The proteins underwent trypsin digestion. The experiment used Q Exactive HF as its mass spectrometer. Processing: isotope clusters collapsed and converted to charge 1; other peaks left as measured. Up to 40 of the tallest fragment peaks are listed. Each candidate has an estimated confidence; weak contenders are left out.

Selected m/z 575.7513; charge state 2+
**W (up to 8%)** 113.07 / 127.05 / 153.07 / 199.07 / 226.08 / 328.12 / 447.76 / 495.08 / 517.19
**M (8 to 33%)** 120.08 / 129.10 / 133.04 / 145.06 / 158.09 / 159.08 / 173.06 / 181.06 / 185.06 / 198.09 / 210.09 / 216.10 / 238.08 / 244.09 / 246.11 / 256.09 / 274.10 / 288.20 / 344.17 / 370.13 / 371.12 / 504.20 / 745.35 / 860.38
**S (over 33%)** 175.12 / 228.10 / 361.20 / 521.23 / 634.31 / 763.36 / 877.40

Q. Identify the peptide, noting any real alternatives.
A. N(deam)GTNELC(cam)WR
How sure: 99%

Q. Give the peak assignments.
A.
634.31  y4
521.23  y3
175.12  y1
763.36  y5
877.40  y6
361.20  y2
216.10  int. TN
173.06  b2
145.06  a2
256.09  b3-18
371.12  b4-17
344.17  y2-17
198.09  int. TN-18
158.09  y1-17
860.38  y6-17
370.13  b4-18
246.11  a3
504.20  y3-17
274.10  b3
244.09  int. NE
745.35  y5-18
159.08  int. GT
133.04  immonium C(cam)
517.19  b5
226.08  int. NE-18